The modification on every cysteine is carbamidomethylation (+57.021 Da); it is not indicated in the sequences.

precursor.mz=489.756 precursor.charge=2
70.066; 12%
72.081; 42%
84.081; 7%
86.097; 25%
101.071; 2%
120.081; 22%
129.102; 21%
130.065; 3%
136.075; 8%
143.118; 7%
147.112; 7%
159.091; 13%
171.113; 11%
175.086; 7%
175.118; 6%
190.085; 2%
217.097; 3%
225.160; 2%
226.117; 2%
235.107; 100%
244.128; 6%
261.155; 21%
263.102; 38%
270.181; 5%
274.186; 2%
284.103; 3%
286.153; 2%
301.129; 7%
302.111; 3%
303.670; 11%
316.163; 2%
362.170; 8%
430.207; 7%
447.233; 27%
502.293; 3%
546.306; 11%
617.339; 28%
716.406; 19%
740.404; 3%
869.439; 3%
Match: DFVAVWNK
Match probability: 0.99
Chemical formula: C47H67N11O12
Intensity explained: 80%
Protein match: Catalase-peroxidase (katG, A0AA40UYB2)
Residues: 711-718
Precursor neutral mass: 977.497 Da
Stretches of unproven order: D1-F2
Peak assignments:
- 72.081: imm(V)
- 84.081: imm(K-17)
- 120.081: imm(F)
- 129.102: y1-18
- 143.118: int(VA-28)
- 147.112: y1
- 159.091: imm(W)
- 171.113: int(VA)
- 235.107: a2
- 244.128: y2-17
- 261.155: y2
- 263.102: b2
- 270.181: int(VAV)
- 286.153: int(VW)
- 301.129: int(WN)
- 362.170: b3
- 430.207: y3-17
- 447.233: y3
- 546.306: y4
- 617.339: y5
- 716.406: y6

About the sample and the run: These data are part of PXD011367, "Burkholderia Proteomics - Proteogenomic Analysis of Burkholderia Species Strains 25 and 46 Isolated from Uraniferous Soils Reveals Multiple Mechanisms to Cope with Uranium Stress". Species sampled: Burkholderia sp. H5.7(2011). Recorded for this sample: strain: SRS-46; genome: SAMN08567954; material: cells; treatment: uranyl nitrate; dose: 1000 µM uranium; time: 1 day; medium: 4 M medium with 0.04% yeast extract. The digest was prepared with trypsin. Instrument = Q Exactive.